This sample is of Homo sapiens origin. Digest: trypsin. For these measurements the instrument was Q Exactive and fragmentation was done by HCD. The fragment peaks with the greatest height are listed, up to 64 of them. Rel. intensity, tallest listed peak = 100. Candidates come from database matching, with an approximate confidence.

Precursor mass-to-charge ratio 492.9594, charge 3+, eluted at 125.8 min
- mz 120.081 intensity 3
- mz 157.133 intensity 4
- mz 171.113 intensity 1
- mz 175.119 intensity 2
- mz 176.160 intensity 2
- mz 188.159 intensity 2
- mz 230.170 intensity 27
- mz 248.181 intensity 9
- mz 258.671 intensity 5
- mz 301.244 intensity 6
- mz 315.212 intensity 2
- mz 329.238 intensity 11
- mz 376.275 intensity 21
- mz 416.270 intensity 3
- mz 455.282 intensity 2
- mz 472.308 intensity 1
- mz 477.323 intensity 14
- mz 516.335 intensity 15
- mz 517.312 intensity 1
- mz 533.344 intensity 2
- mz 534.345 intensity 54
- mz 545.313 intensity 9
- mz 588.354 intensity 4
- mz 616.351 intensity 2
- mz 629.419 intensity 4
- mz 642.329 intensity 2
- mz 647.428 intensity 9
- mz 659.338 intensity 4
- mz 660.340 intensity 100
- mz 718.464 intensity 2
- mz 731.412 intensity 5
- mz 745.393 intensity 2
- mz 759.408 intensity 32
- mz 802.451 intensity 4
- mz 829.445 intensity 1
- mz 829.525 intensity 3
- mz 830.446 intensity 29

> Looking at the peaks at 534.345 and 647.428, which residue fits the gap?
gap=113.083; residue=leucine or isoleucine (L/I); residue mass=113.084

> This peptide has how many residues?
The peptide is 10 residues long.

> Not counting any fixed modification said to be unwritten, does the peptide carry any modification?
Yes. Modification(s): a TMT 6/10/11-plex tag on the N-terminus and a TMT 6/10/11-plex tag on K10.

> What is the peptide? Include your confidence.
[TMT6plex]-VSEDVAIGTK[TMT6plex] (confident)

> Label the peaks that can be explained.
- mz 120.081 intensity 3 ?
- mz 157.133 intensity 4 ?
- mz 171.113 intensity 1 int VA
- mz 175.119 intensity 2 ?
- mz 176.160 intensity 2 ?
- mz 188.159 intensity 2 ?
- mz 230.170 intensity 27 tag ion
- mz 248.181 intensity 9 ?
- mz 258.671 intensity 5 y_3-18^2
- mz 301.244 intensity 6 a_1
- mz 315.212 intensity 2 y_4-18^2
- mz 329.238 intensity 11 b_1
- mz 376.275 intensity 21 y_1
- mz 416.270 intensity 3 b_2
- mz 455.282 intensity 2 ?
- mz 472.308 intensity 1 ?
- mz 477.323 intensity 14 y_2
- mz 516.335 intensity 15 y_3-18
- mz 517.312 intensity 1 ?
- mz 533.344 intensity 2 ?
- mz 534.345 intensity 54 y_3
- mz 545.313 intensity 9 b_3
- mz 588.354 intensity 4 ?
- mz 616.351 intensity 2 ?
- mz 629.419 intensity 4 y_4-18
- mz 642.329 intensity 2 b_4-18
- mz 647.428 intensity 9 y_4
- mz 659.338 intensity 4 ?
- mz 660.340 intensity 100 b_4
- mz 718.464 intensity 2 y_5
- mz 731.412 intensity 5 a_5
- mz 745.393 intensity 2 ?
- mz 759.408 intensity 32 b_5
- mz 802.451 intensity 4 a_6
- mz 829.445 intensity 1 ?
- mz 829.525 intensity 3 ?
- mz 830.446 intensity 29 b_6

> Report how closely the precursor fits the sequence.
Calc. m/z 492.9606, error -2.5 ppm.